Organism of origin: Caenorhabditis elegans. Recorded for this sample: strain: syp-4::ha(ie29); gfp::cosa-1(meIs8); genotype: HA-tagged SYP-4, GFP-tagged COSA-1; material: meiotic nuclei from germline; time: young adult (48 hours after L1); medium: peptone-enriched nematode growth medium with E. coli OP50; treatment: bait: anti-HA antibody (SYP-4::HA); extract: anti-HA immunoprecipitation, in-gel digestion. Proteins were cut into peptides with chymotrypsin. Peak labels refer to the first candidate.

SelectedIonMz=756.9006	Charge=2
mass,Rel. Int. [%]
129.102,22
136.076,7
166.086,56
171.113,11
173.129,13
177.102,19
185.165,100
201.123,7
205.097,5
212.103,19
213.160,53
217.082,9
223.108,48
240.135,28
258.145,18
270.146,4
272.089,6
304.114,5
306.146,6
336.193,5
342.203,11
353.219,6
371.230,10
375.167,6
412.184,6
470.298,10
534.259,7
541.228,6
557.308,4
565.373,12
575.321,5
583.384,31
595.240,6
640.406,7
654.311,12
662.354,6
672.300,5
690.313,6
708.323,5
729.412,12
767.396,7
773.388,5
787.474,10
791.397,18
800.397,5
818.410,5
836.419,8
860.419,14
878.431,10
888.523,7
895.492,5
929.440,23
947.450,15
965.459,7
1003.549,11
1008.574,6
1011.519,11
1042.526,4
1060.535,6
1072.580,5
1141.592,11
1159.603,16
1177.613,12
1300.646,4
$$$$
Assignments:
166.086	y1
223.108	y2
336.193	y3
1300.646	y12
213.160	b2
342.203	b3
470.298	b4
583.384	b5
640.406	b6
787.474	b7
888.523	b8
1003.549	b9
1177.613	b11
205.097	y2-H2O
708.323	y7-H2O
565.373	b5-H2O
1072.580	b10-H2O
1159.603	b11-H2O
185.165	a2
171.113	internal IG
173.129	internal SI-CO
201.123	internal SI
217.082	internal TD
240.135	internal EK-H2O
258.145	internal EK
304.114	internal TDS
306.146	internal GFT
353.219	internal IEK-H2O
371.230	internal IEK
Top candidate: VIEKIGFTDSSIGF (99%)
Mods: none | Monoisotopic mass: 1511.7872 Da | Cleavages seen: 11 of 13 | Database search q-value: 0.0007 | Protein: Probable S-adenosylmethionine synthase 1 (sams-1, O17680) | Residues: 73-86 | Specificity: one end was not made by the enzyme | Order not fixed by the main ion series: V1-I2